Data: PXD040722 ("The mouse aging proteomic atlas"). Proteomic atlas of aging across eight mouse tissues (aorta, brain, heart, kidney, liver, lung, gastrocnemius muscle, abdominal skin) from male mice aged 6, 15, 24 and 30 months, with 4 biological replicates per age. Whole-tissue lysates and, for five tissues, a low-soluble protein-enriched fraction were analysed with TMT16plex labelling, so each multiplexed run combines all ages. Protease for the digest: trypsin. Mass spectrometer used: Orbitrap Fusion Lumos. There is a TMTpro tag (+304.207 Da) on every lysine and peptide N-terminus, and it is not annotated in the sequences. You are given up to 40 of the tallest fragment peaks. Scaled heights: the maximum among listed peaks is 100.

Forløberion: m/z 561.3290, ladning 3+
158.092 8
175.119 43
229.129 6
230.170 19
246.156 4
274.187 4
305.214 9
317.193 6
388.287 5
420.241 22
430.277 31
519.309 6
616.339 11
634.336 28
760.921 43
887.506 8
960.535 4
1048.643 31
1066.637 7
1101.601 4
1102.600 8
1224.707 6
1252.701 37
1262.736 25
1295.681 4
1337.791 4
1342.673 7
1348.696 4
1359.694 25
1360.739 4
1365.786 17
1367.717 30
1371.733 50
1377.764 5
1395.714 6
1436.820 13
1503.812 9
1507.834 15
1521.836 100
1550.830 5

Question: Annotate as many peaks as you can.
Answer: 175.119 is y1; 1252.701 is b6; 1048.643 is y7; 430.277 is y4; 634.336 is b3; 1262.736 is y9; 420.241 is b1; 1365.786 is b7; 1436.820 is b8; 616.339 is y6; 305.214 is whole tag; 158.092 is y1-NH3; 1066.637 is b4; 1224.707 is a6; 229.129 is y2-NH3; 519.309 is b2; 317.193 is y3; 246.156 is y2; 1337.791 is a7

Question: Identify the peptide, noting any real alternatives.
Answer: DVDKGELAAR, high, 99%

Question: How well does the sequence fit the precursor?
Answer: Compared with the calculated m/z (561.3291), the error amounts to -0.2 ppm.